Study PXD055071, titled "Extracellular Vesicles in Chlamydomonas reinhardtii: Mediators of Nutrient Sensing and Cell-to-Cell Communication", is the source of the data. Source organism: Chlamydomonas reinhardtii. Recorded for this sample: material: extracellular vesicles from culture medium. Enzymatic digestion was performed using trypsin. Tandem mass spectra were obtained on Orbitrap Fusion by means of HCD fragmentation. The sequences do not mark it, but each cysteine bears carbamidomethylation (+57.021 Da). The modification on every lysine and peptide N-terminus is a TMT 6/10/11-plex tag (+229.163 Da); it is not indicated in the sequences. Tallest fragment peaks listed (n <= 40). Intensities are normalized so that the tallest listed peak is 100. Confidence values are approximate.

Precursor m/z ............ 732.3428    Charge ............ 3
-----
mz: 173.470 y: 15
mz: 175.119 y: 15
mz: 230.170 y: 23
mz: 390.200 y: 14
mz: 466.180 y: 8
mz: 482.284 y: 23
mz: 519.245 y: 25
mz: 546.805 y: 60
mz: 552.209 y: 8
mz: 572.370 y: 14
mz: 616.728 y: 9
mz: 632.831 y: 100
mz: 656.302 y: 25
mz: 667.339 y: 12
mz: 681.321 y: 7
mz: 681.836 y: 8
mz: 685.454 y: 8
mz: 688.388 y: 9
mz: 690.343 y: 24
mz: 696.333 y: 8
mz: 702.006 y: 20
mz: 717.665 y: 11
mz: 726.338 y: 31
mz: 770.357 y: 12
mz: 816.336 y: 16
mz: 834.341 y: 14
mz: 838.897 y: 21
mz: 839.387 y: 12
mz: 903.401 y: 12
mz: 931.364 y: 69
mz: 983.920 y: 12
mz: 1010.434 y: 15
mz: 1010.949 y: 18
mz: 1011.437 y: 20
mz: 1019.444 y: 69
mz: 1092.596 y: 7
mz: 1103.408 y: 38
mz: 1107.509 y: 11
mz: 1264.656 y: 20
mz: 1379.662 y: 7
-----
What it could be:
  CEHCN(+0.98)GDECTIGKR (99%)
Mods: deamidation on N5 | Formula: C81[13C]8H145N25[15N]2O31S3 | Theoretical neutral mass: 2193.9971 Da | Mass error: +4.3 ppm | Explained intensity: 72% | Bond coverage: 8 of 13 | Protein's organism: Chlamydomonas reinhardtii | Order taken from the database: G6-D7, C9-K13
Assigned peaks: 175.119 is y1 +R | 482.284 is y6^2 | 1092.596 is y7 +E | 546.805 is y7^2 | 1264.656 is y9 +GD | 632.831 is y9^2 | 1379.662 is y10 +N(+0.98) | 690.343 is y10^2 | 770.357 is y11^2 +C | 838.897 is y12^2 +H | 903.401 is y13^2 +E | 390.200 is b1 +C | 519.245 is b2 +E | 656.302 is b3 +H | 816.336 is b4 +C | 931.364 is b5 +N(+0.98) | 466.180 is b5^2 | 1103.408 is b7 +GD | 552.209 is b7^2 | 616.728 is b8^2 +E | 1010.949 is b13^2 | 572.370 is y3-NH3 | 685.454 is y4-NH3 | 681.836 is y10-NH3^2 | 726.338 is p-H2O^3 | 230.170 is intact tag